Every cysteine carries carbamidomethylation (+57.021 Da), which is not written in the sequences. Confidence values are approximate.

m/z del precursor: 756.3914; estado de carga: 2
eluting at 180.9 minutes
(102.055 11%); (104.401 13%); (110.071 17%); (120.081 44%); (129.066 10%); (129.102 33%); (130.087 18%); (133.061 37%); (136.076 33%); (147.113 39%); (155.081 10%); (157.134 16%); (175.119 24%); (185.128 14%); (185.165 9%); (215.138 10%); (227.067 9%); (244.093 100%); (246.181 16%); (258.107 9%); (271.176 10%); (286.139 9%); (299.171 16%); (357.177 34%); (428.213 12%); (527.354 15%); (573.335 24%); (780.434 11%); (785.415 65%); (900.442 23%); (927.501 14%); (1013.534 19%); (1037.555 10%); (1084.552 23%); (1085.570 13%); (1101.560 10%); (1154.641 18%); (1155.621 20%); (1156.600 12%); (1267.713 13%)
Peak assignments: 244.09 = b2, 785.42 = y7, 357.18 = b3, 573.34 = y5, 175.12 = y1, 900.44 = y8, 1013.53 = y9, 157.13 = LA-CO internal, 185.13 = LA internal, 428.21 = b4, 215.14 = LT internal, 227.07 = b2-NH3
Ranking:
1. DQLAAIDPDSLTPR - 99%
Elemental formula: C64H106N18O24
Error: +3.6 ppm
Intensity explained: 41%
From protein: DNA mismatch repair protein MutS (mutS, Q7WLT5)
Residues: 849-862
Taxon: Bordetella bronchiseptica
Neutral mass: 1510.768 Da
Stretches of unproven order: D1-Q2, P8-D9, S10-P13

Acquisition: Species sampled: Bordetella bronchiseptica. Sample details: material: cells; medium: Stainer-Scholte medium. Proteolysis: trypsin. Spectra were acquired on Q Exactive.